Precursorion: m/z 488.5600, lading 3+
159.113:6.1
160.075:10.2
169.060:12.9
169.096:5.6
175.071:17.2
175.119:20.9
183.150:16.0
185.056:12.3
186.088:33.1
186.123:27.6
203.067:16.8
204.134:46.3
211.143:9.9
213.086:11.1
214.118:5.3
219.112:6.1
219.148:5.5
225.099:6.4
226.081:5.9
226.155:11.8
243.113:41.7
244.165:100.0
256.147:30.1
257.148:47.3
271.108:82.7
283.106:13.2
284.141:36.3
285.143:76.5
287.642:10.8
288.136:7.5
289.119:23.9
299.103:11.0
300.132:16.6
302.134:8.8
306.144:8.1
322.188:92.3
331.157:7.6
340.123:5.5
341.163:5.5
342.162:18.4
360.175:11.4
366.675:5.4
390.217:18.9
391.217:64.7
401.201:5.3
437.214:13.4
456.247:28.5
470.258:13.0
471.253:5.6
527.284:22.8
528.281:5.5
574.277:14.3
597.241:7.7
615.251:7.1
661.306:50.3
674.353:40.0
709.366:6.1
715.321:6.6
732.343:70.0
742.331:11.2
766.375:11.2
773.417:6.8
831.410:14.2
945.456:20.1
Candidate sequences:
* (ac)-QYGQNVASHDFR, 0.85
Elemental formula: C63H90N20O21
Precursor error: -0.5 ppm
Bond coverage: 8 of 11
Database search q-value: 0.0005
Organism: Bombyx mori
Fragment ions:
  175.12 y1
  322.19 y2
  437.21 y3
  219.11 y3++
  574.28 y4
  287.64 y4++
  661.31 y5
  331.16 y5++
  366.68 y6++
  831.41 y7
  945.46 y8
  715.32 y6-NH3
  615.25 b5-H2O
  306.14 a2
  732.34 precursor++
  300.13 int GQN
  340.12 int SHD

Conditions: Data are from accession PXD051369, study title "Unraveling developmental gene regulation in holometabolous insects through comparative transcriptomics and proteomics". Organism of origin: Bombyx mori. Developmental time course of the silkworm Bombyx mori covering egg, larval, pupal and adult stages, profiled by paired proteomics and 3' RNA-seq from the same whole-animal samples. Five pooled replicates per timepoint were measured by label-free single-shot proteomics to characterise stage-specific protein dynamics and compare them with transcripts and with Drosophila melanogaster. Sample conditions: material: whole animal; time: egg, freshly laid (white); stage: egg. The digest was prepared with trypsin. How were the spectra acquired? On Orbitrap Exploris 480, using HCD.